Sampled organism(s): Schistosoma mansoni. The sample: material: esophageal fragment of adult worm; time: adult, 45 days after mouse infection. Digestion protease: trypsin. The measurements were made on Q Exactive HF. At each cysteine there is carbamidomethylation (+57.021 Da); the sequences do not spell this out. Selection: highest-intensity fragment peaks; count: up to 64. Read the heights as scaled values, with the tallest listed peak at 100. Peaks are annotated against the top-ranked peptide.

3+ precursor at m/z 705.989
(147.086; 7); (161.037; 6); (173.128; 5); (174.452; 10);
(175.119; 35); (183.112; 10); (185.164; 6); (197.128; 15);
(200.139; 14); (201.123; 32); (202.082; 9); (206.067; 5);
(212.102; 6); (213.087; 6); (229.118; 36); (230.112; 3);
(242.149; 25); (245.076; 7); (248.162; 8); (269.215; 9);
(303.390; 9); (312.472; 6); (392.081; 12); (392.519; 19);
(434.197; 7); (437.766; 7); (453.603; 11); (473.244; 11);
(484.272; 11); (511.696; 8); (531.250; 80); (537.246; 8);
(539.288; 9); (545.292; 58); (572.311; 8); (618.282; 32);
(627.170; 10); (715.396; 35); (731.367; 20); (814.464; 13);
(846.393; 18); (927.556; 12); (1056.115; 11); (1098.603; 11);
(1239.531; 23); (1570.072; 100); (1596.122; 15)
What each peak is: y1 = 175.119, y4 = 434.197, y5 = 531.250, y6 = 618.282, y7 = 731.367, y8 = 846.393, y11 = 1239.531, b2 = 229.118, a2 = 201.123
Sequence: VEDEYLKDFMDLSPSGDR, fairly confident
Chemical formula: C91H138N22O34S
Cleavages seen: 8 of 17
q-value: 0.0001
Order not shown by the fragments: V1-E2, D3-K7, D8-M10, S15-D17
Likely interfering peptide: GALLEIVGLPEATK/2 at m/z 705.91, with b3 = 242.149, y2 = 248.162, b5 = 484.272, y5 = 545.292, y7 = 715.396, y8 = 814.464